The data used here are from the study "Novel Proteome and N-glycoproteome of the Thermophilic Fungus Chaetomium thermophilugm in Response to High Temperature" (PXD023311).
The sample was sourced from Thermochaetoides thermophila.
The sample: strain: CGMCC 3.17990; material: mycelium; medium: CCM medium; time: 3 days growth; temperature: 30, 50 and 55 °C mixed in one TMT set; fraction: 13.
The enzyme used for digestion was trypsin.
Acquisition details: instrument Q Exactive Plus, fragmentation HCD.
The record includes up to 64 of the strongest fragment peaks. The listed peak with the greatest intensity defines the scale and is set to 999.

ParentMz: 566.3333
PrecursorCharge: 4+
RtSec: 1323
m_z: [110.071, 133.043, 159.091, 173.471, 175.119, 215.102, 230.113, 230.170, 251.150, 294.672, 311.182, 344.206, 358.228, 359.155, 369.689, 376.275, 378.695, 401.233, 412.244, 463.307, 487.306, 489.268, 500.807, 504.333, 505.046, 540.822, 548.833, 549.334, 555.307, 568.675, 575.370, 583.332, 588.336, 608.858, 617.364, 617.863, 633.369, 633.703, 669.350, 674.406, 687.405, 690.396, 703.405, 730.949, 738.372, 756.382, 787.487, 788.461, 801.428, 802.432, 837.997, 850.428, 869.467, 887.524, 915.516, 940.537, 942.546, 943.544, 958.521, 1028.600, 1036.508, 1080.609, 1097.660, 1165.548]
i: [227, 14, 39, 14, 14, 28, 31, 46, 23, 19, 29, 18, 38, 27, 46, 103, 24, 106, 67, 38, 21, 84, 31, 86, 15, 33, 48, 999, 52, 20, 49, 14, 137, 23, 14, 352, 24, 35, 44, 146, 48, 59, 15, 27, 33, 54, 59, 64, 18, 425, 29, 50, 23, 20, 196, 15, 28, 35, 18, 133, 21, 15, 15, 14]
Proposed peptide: [+229.1629]-QMVVDILHPGRPNISK[+229.1629] 0.99
Molecular formula: C95[13C]8H174N26[15N]2O26S | Calculated monoisotopic mass: 2261.3084 Da | Mass error: -1.9 ppm | Intensity explained: 75% | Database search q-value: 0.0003 | From protein: Small ribosomal subunit protein eS24 (CTHT_0041970.2, P0CU28) | Protein's organism: Chaetomium thermophilum | Observed mass: 2261.304 Da | Order taken from the database: G10-R11, P12-I14
Identified fragments: 110.071 immonium H | 215.102 internal VD | 230.170 whole tag | 251.150 internal LH | 311.182 internal PGR | 358.228 b1 | 376.275 y1 | 412.244 y9^3 | 463.307 y2 | 489.268 b2 | 500.807 y7^2 | 540.822 y8-17^2 | 549.334 y8^2 | 583.332 b8^2 | 588.336 b3 | 608.858 y9-18^2 | 617.863 y9^2 | 674.406 y10^2 | 687.405 b4 | 730.949 y11^2 | 787.487 y5 | 788.461 y12^2 | 802.432 b5 | 837.997 y13^2 | 887.524 y14^2 | 915.516 b6 | 1028.600 b7 | 1097.660 y8